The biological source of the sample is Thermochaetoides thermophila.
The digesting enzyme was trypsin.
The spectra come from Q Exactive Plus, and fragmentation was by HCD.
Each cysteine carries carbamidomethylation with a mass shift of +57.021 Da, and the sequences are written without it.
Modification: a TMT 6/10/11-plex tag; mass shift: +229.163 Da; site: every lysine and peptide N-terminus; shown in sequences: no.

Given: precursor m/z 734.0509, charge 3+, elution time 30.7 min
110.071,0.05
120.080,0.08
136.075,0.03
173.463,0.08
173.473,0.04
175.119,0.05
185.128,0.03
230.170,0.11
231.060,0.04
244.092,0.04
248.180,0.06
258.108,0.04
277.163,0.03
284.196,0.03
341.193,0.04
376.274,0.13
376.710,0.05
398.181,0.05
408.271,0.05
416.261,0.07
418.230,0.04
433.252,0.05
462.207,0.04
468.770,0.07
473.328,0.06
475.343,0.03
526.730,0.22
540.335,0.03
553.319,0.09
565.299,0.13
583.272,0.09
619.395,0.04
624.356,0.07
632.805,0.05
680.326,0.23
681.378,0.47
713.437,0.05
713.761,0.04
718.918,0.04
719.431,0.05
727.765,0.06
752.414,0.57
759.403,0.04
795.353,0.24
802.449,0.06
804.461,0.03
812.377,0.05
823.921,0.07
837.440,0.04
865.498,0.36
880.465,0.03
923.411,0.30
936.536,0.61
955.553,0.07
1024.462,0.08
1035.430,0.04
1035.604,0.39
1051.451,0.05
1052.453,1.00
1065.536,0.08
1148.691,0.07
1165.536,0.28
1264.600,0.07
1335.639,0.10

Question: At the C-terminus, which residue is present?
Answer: R, that is, arginine.

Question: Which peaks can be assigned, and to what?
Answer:
mz,ion
175.12,y1
416.26,y4
553.32,y5
277.16,y5²⁺
624.36,y6
681.38,y7
341.19,y7²⁺
752.41,y8
376.71,y8²⁺
865.50,y9
433.25,y9²⁺
936.54,y10
468.77,y10²⁺
1035.60,y11
1148.69,y12
418.23,b2
565.30,b3
680.33,b4
795.35,b5
923.41,b6
1052.45,b7
1165.54,b8
1264.60,b9
1335.64,b10
1035.43,b7-NH3
1024.46,a7
185.13,int AL
231.06,int N(+0.98)D
244.09,int DQ
258.11,int QE
284.20,int IVA
110.07,immonium H
120.08,immonium F
230.17,whole tag

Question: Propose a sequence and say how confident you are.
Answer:
1. MGFN(+0.98)DQEIVALAGAHALGR - 99%

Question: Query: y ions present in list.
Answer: y1, y4, y5, y6, y7, y8, y9, y10, y11 and y12.

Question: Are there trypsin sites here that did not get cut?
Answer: Zero missed sites.